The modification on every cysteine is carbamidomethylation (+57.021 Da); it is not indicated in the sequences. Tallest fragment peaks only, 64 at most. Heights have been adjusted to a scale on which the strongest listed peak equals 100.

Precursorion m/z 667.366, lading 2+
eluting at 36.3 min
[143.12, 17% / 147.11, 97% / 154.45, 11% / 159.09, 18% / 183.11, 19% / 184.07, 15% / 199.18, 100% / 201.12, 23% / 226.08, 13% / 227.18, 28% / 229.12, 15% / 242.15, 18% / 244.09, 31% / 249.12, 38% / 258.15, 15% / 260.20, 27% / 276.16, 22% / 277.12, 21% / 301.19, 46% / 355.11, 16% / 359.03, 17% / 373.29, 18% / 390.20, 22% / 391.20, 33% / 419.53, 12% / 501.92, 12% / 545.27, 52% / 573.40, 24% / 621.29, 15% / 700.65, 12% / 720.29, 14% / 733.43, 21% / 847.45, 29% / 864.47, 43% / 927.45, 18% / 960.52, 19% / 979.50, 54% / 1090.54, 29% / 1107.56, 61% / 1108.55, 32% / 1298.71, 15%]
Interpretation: LLQDMCSILLK
Estimated probability: 99%
Formula: C58H104N14O17S2 | Monoisotopic mass: 1332.7145 Da | Explained intensity: 59% | Bonds covered: 8 of 10 | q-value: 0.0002 | Order not fixed by the main ion series: S7-I8
Fragment assignments: 199.18 a2, 147.11 y1, 1107.56 y9, 979.50 y8, 545.27 y9-18^2, 864.47 y7, 244.09 internal-QD, 847.45 y7-17, 1090.54 y9-17, 227.18 b2, 260.20 y2, 573.40 y5, 201.12 internal-SI, 733.43 y6, 183.11 internal-SI-18, 242.15 internal-LQ, 373.29 y3

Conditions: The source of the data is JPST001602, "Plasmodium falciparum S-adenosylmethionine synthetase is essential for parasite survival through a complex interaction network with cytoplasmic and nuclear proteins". Sample conditions: organism: Plasmodium falciparum; strain: NF54; extract: streptavidin pull-down of biotinylated proteins; method: nanoLC-MS/MS Orbitrap Exploris 480 DDA positive mode. The digesting enzyme was trypsin. Spectra were acquired by HCD fragmentation.